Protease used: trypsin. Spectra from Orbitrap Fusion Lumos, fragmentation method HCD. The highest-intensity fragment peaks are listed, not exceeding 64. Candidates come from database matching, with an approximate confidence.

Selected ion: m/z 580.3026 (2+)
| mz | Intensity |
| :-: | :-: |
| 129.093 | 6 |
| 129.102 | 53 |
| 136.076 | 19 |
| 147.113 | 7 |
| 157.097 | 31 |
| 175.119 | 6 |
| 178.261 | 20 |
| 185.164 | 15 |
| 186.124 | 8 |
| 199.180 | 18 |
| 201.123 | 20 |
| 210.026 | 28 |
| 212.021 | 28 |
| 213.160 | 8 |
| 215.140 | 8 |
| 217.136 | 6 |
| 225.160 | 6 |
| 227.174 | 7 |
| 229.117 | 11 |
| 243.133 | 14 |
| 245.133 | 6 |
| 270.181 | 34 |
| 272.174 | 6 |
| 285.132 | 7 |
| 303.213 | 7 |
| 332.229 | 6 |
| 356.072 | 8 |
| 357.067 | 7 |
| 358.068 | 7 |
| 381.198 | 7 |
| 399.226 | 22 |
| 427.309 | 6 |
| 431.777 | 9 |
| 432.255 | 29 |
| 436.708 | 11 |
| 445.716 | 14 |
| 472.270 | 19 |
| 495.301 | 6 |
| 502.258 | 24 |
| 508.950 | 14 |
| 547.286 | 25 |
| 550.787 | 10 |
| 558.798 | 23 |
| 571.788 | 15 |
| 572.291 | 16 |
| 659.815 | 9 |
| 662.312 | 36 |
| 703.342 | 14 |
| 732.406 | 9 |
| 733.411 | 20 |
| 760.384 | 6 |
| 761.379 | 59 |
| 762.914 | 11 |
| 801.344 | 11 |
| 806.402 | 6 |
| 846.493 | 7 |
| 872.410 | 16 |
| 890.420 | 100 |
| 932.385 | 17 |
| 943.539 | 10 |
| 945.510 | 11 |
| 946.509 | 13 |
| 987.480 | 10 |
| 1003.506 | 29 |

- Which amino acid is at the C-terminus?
  K, that is, lysine.

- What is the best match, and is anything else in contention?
  (+43.01)-LIEVDDERK
Probability: 0.85

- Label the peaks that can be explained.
  a1 129.102, y1 147.113, b1 157.097, internal EV-CO 201.123, internal IE-CO 215.140, internal EV 229.117, internal IE 243.133, b2 270.181, y2 303.213, y6(2+) 381.198, b3 399.226, y3 432.255, y7-H2O(2+) 436.708, y7(2+) 445.716, y8(2+) 502.258, y4 547.286, parent-NH3(2+) 571.788, parent-NH3(2+) M+1 572.291, y5 662.312, y6 761.379, y7-H2O 872.410, y7 890.420, y8 1003.506

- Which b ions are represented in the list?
  b1, b2 and b3.

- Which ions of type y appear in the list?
  y1, y2, y3, y4, y5, y6, y7 and y8.

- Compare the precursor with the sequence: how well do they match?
  Using the theoretical m/z of 580.3013, one obtains an error of +2.2 ppm.

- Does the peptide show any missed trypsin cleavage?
  1 found, after R8.